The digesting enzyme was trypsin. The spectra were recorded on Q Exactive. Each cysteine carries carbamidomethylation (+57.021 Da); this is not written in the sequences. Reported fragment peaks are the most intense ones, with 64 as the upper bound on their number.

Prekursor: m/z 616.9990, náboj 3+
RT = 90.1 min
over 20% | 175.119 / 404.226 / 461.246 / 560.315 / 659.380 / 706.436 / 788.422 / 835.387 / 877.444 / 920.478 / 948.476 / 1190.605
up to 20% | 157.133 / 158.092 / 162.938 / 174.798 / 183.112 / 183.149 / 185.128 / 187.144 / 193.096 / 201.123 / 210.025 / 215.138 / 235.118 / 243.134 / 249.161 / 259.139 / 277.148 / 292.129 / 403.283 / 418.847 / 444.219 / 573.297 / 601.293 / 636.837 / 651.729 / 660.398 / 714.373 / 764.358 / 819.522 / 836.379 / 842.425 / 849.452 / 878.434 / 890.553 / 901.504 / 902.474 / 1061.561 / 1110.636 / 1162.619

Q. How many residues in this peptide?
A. It has 17 residues.

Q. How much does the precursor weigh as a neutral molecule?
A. Subtract 1.00728 from the m/z and multiply the result by 3: 1847.975 Da.

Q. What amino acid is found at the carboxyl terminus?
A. Arginine, R.

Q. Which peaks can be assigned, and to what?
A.
- y(1) +R, 175.12
- y(4) +GAT, 404.23
- y(5) +G, 461.25
- y(6) +V, 560.32
- y(7) +V, 659.38
- y(8) +E, 788.42
- y(9) +I, 901.50
- b(2) +LS, 201.12
- b(5) +RDE, 601.29
- b(6) +I, 714.37
- b(7) +Y, 877.44
- b(8) +A, 948.48
- b(9) +I, 1061.56
- b(10) +E, 1190.61
- y(1)-NH3, 158.09
- y(2)-NH3, 259.14
- y(5)-NH3, 444.22
- b(2)-H2O, 183.11
- a(5), 573.30
- a(8), 920.48
- internal AI-CO, 157.13
- internal AI, 185.13
- internal EI-CO, 215.14
- internal EI, 243.13

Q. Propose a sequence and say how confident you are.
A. LSRDEIYAIEVVGGATR, probability 0.99

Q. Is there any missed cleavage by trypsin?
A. Missed cleavages: 1; C-terminal to R3.

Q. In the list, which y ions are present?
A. y1, y4, y5, y6, y7, y8 and y9.

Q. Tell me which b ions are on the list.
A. b2, b5, b6, b7, b8, b9 and b10.